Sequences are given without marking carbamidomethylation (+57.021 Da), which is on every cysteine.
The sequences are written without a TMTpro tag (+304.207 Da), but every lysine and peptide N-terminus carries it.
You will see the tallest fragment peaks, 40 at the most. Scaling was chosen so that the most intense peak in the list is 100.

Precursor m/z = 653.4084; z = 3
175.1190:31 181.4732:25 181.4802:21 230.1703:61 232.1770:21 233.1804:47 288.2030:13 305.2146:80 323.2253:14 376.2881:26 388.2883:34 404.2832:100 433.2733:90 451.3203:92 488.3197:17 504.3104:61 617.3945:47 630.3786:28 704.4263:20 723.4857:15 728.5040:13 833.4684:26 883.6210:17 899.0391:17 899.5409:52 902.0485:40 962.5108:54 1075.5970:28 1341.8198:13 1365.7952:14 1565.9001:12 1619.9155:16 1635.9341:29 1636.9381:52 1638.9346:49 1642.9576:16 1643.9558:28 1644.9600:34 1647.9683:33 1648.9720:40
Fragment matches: y1 (451.3203), y2 (883.6210), y6 (1341.8198), b1 (433.2733), b2 (504.3104), b3 (617.3945), b4 (704.4263), b5 (833.4684), b6 (962.5108), b7 (1075.5970), tag ion (305.2146)
Interpretation: QALSEEIKK (prob. 99%)
Chemical formula: C69[13C]21H155N15[15N]6O25
Theoretical neutral mass: 1957.2030 Da
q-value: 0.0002
Organism: Mus musculus
Order taken from the database: none

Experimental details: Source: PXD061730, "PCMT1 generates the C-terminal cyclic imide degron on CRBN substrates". The study's record names Homo sapiens and Mus musculus. Conditions of this sample: run type: fraction series; material: hippocampus; tmt channels: wild type and Crbn knockout mice (4 each); fraction: 10. The protein sample was treated with trypsin for digestion. Instrument and fragmentation method: Orbitrap Eclipse, HCD.